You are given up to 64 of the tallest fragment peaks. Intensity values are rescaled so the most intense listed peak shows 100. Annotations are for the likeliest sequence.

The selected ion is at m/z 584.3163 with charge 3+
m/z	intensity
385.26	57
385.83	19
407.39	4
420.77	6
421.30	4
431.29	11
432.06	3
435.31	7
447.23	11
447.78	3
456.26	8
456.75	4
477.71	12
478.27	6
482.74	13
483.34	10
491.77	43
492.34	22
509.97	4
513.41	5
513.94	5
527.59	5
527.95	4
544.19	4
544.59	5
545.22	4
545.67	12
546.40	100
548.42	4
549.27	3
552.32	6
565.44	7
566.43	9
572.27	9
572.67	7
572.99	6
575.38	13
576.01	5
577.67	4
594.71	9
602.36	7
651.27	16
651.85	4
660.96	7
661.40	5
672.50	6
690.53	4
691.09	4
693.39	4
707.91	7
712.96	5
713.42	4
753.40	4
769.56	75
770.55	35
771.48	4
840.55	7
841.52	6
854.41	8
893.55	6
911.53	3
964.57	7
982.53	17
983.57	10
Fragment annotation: y4 431.29, y7 672.50, y8 769.56, y8++ 385.26, b10 982.53, b10++ 491.77, b5-NH3 566.43, b7-H2O 693.39, b10-H2O++ 482.74, y10++ or b9++ 456.26, y8 13C 770.55, b10 13C 983.57
Ranked matches: {"EKDPLGAEAAPGALGQVK": 0.90}
Elemental formula: C76H127N21O26
Protein match: Microprocessor complex subunit DGCR8 (DGCR8, Q8WYQ5)
Protein's organism: Homo sapiens
Order not shown by the fragments: E1-A10, G12-L14, G15-K18

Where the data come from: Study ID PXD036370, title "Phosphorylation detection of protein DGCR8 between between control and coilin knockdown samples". The analysed material came from Homo sapiens. The study identifies and quantifies phosphorylated peptides of the protein DGCR8 in control cells and in cells with coilin knocked down. DGCR8 was isolated as a band on an SDS-PAGE gel, digested in the gel and analysed by LC-MS/MS. There is one run per condition. The protease here was trypsin. The fragmentation method was CID, and the measurements were made on Orbitrap Fusion. Expect fragment mass errors of up to 0.5 m/z.